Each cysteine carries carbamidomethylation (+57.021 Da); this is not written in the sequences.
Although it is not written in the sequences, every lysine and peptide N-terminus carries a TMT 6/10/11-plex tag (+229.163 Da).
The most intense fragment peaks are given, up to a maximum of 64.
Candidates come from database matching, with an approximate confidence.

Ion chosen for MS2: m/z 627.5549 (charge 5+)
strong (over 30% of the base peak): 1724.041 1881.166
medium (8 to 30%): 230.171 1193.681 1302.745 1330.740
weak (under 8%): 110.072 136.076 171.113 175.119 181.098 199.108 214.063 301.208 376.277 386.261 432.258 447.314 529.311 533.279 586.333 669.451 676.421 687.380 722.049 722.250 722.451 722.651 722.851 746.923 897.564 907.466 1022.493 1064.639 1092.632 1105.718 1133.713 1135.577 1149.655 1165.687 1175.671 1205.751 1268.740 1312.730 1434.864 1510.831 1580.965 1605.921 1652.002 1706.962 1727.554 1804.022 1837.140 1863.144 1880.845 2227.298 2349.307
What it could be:
1. STDTTKTHPTIKIN[+0.9840]GYTGPGTVR (99%)
Modifications: deamidation on N14; Chemical formula: C129[13C]12H232N33[15N]3O43; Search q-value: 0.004; From protein: Transcription factor p65 (RELA, Q04206); Residues: 51-73; Organism: Homo sapiens; Order not shown by the fragments: S1-D3, T4-K6, G15-Y16, G20-V22
Fragment ions: a8 at 1302.745; cleaved tag at 230.171; b7 at 1193.681; b8 at 1330.740; immonium H at 110.072; y9 at 907.466; int. PTIK at 669.451; y15 at 1804.022; b6 at 1092.632; y10 at 1022.493; y5 at 529.311; b7-H2O at 1175.671; b3 at 533.279; a7 at 1165.687; y13 at 1605.921; y1 at 175.119; y6 at 586.333; int. PTIKIN[+0.9840] at 897.564; y14 at 1706.962; b14 at 2227.298; y4 at 432.258; y7 at 687.380; b8-H2O at 1312.730; y12²⁺ at 746.923; b10-H2O at 1510.831; a6 at 1064.639; immonium Y at 136.076; y11 at 1135.577

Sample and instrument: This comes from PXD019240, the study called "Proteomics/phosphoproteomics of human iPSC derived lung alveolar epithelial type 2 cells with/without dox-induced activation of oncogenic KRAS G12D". The sample was prepared from Homo sapiens. Recorded for this sample: strain: iPSC line with NKX2-1 GFP and SFTPC tdTomato reporters; material: iPSC-derived alveolar epithelial type 2 cells; genotype: doxycycline-inducible KRAS G12D in AAVS1; extract: whole proteome; tmt mix: doxycycline vs vehicle. Enzyme: trypsin. Acquired on Q Exactive HF-X. The software merged each recognised isotope cluster into one peak at charge 1.